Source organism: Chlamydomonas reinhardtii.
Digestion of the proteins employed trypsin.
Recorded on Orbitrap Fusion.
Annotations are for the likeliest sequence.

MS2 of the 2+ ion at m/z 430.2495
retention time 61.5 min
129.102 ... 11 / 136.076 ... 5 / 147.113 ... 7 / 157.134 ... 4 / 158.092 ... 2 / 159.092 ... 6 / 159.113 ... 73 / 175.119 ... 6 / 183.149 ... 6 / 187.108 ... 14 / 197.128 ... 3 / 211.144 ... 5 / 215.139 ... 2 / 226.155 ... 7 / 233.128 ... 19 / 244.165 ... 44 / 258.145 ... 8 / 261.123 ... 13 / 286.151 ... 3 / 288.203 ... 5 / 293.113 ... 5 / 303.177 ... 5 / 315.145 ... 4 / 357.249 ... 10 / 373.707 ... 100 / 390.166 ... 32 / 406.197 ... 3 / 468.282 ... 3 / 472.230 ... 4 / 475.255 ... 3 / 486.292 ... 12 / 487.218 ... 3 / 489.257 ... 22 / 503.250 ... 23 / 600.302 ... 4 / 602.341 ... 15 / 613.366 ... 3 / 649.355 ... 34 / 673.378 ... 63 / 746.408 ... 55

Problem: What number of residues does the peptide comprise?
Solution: It has 7 residues.

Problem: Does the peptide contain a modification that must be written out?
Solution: Negative.

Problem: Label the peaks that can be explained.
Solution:
y1-H2O	129.102
Y immonium	136.076
y1	147.113
a2	183.149
b2	211.144
y2-H2O	226.155
int. PY-CO	233.128
y2	244.165
int. PY	261.123
int. YE	293.113
y3	357.249
y6++	373.707
int. PYE	390.166
int. YEL	406.197
y4-H2O	468.282
a4	475.255
y4	486.292
b4	503.250
int. PYELP	600.302
y5	649.355
y6	746.408

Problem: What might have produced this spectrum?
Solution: IPYELPK (99%)
Probable co-eluting peptide: SVALWQR [z=2] - y1 175.119, b2 187.108, b3 258.145, y2 303.177, y3 489.257, y4 602.341, y5 673.378